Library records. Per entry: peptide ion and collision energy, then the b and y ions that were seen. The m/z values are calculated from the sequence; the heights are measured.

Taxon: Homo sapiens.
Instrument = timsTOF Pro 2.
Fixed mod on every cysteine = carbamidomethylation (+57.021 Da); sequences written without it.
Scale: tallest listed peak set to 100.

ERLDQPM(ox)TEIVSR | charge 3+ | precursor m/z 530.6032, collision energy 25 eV
352.701 48 y6++
361.219 23 y3+
370.190 44 b6++
443.708 51 b7++
474.303 100 y4+
474.745 29 y8++
494.232 34 b8++
514.262 39 b4+
603.346 33 y5+
615.295 33 b10++
642.321 75 b5+
704.394 68 y6+
851.429 23 y7+
886.409 29 b7+
948.482 25 y8+
1116.499 26 b9+

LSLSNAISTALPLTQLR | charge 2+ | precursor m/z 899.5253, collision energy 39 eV
288.203 26 y2+
314.207 20 b3+
401.239 11 b4+
515.282 7 b5+
517.309 5 y4+
586.320 22 b6+
699.404 29 b7+
727.446 100 y6+
786.436 19 b8+
840.530 48 y7+
911.567 18 y8+
958.520 42 b10+
1012.615 14 y9+
1071.604 20 b11+
1099.647 24 y10+
1168.657 10 b12+
1212.731 13 y11+
1283.768 16 y12+

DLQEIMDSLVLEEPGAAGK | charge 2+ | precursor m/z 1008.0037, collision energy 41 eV
275.171 9 y3+
403.230 27 y5+
486.219 21 b4+
500.283 80 y6+
599.304 42 b5+
629.325 67 y7+
730.344 67 b6+
758.368 58 y8+
845.371 55 b7+
871.452 100 y9+
932.403 96 b8+
970.520 58 y10+
1045.487 46 b9+
1083.604 45 y11+
1144.555 24 b10+
1170.636 18 y12+
1257.640 25 b11+
1285.663 10 y13+
1416.704 33 y14+

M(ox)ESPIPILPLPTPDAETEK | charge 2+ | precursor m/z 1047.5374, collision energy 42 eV
277.085 22 b2+
574.254 100 b5+
577.283 24 y5+
784.391 57 b7+
789.362 30 y7+
897.475 47 b8+
987.463 52 y9+
1107.612 23 b10+
1197.600 31 y11+
1305.712 35 b12+
1310.684 26 y12+
1423.768 32 y13+
1520.821 51 y14+
1633.905 11 y15+

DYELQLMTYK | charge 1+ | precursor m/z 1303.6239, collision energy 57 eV
279.098 100 b2+
408.140 41 b3+
521.224 88 b4+
542.264 84 y4+
649.283 53 b5+
655.348 33 y5+
762.367 59 b6+
783.407 54 y6+
893.407 36 b7+
896.491 38 y7+
994.455 22 b8+
1157.518 11 b9+
1188.597 53 y9+

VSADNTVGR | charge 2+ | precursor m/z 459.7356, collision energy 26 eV
232.140 8 y2+
331.209 17 y3+
373.172 6 b4+
432.257 14 y4+
546.299 26 y5+
588.262 5 b6+
661.326 45 y6+
732.363 77 y7+
744.352 3 b8+
819.396 100 y8+

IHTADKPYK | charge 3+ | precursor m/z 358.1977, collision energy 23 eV
204.118 65 y3++
251.150 41 b2+
310.176 32 y2+
352.198 63 b3+
382.208 35 b7++
407.229 62 y3+
411.721 34 y7++
423.235 37 b4+
480.251 49 y8++
535.324 57 y4+
538.262 37 b5+
650.351 100 y5+
666.357 24 b6+
721.388 40 y6+
822.436 27 y7+

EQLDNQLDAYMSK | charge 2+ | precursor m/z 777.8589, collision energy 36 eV
234.145 18 y2+
258.108 33 b2+
365.185 63 y3+
371.193 22 b3+
486.219 46 b4+
528.249 40 y4+
599.286 100 y5+
600.262 19 b5+
714.313 67 y6+
728.321 16 b6+
827.397 93 y7+
841.405 21 b7+
955.455 54 y8+
956.432 26 b8+
1027.469 19 b9+
1069.498 43 y9+
1184.525 39 y10+
1190.532 17 b10+
1297.609 39 y11+
1321.573 27 b11+
1408.605 18 b12+

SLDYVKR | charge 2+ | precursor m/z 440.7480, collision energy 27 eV
201.123 6 b2+
303.214 11 y2+
316.150 7 b3+
402.282 19 y3+
479.214 5 b4+
565.346 71 y4+
680.373 100 y5+
706.377 3 b6+
793.457 24 y6+

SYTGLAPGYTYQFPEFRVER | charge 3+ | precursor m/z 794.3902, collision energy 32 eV
251.103 25 b2+
280.169 30 y4++
352.150 27 b3+
409.172 25 b4+
522.256 41 b5+
593.293 52 b6+
690.346 15 b7+
706.399 10 y5+
736.370 35 y11++
894.939 100 y14++
930.457 62 y15++
932.495 10 y7+
986.999 39 y16++
1015.510 46 y17++
1066.034 45 y18++

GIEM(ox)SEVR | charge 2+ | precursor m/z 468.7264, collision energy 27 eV
274.187 42 y2+
300.155 38 b3+
403.230 67 y3+
447.191 46 b4+
490.262 59 y4+
637.297 100 y5+
766.340 54 y6+